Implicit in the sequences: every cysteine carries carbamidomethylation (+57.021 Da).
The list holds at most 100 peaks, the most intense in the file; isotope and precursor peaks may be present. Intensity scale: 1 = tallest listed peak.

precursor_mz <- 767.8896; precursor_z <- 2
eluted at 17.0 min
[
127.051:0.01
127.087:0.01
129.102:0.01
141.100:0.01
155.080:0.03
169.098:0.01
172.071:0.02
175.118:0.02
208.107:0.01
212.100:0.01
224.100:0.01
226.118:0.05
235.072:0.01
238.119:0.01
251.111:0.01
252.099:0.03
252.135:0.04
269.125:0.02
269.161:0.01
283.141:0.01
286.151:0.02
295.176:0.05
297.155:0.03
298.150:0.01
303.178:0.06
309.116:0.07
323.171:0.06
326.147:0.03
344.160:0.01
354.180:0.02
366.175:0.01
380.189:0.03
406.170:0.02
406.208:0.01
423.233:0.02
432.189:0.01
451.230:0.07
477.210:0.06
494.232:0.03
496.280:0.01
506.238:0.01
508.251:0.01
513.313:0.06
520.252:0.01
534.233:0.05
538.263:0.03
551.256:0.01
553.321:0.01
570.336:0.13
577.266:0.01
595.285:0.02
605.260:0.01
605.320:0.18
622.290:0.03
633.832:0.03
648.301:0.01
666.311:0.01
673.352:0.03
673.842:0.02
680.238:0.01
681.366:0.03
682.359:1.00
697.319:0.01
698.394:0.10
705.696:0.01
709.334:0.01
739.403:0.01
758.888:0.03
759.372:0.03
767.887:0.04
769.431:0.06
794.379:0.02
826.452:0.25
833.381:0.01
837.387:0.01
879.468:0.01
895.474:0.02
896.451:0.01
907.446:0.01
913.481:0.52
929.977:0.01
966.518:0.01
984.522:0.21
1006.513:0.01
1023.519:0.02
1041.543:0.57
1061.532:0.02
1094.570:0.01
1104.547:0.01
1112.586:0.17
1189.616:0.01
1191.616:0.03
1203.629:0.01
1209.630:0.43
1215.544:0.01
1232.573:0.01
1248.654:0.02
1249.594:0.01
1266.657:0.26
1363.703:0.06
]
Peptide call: GNPGPAGASGAQGPIGAR
Assignment confidence: 0.99
Modified residues: none
Precursor error: -0.1 ppm
Bonds covered: 13 of 17
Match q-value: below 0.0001
Observed mass: 1533.765 Da
Residues whose order the peaks leave open: G1-N2, G10-A11, P14-I15, G16-A17
Fragment ions: [(175.118, "y1"), (303.178, "y3"), (513.313, "y5"), (570.336, "y6"), (698.394, "y7"), (826.452, "y9"), (913.481, "y10"), (984.522, "y11"), (1041.543, "y12"), (1112.586, "y13"), (1209.630, "y14"), (605.320, "y14++"), (1266.657, "y15"), (633.832, "y15++"), (1363.703, "y16"), (682.359, "y16++"), (172.071, "b2"), (269.125, "b3"), (326.147, "b4"), (494.232, "b6"), (551.256, "b7"), (622.290, "b8"), (709.334, "b9"), (837.387, "b11"), (286.151, "y3-NH3"), (496.280, "y5-NH3"), (681.366, "y7-NH3"), (895.474, "y10-H2O"), (896.451, "y10-NH3"), (966.518, "y11-H2O"), (1023.519, "y12-H2O"), (1094.570, "y13-H2O"), (1191.616, "y14-H2O"), (1248.654, "y15-H2O"), (673.352, "y16-H2O++"), (673.842, "y16-NH3++"), (251.111, "b3-H2O"), (252.099, "b3-NH3"), (309.116, "b4-NH3"), (406.170, "b5-NH3"), (477.210, "b6-NH3"), (534.233, "b7-NH3"), (605.260, "b8-NH3"), (298.150, "a4"), (758.888, "prec-H2O++"), (759.372, "prec-NH3++"), (767.887, "prec++"), (127.087, "PG-CO internal"), (155.080, "PG internal"), (169.098, "PA internal"), (226.118, "GPA internal"), (252.135, "PGP internal"), (283.141, "QGP internal"), (297.155, "PAGA internal"), (323.171, "PGPA internal"), (354.180, "AQGP internal"), (366.175, "NPGP internal"), (380.189, "PGPAG internal"), (451.230, "PGPAGA internal")]

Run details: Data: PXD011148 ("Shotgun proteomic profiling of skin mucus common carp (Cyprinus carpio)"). Derived from Cyprinus carpio. The study examines how common carp skin mucus proteins change after exposure to the ciliate parasite Ichthyophthirius multifiliis. Fish were exposed by cohabitation with naturally infected gourami, and their skin mucus was sampled at 1 and 9 days post-exposure, alongside non-exposed controls (3 fish per group). Mucus solubilized in urea/thiourea/CHAPS lysis buffer, sonicated; 1D SDS-PAGE, silver staining, in-gel trypsin digestion; nano-LC on a 25 cm PepMap C18 column, TripleTOF 5600+ with IDA library runs and SWATH quantification. Recorded for this sample: material: skin mucus; treatment: non-exposed control; group: non-exposed control. Protease for the digest: trypsin. Instrument used: TripleTOF 5600.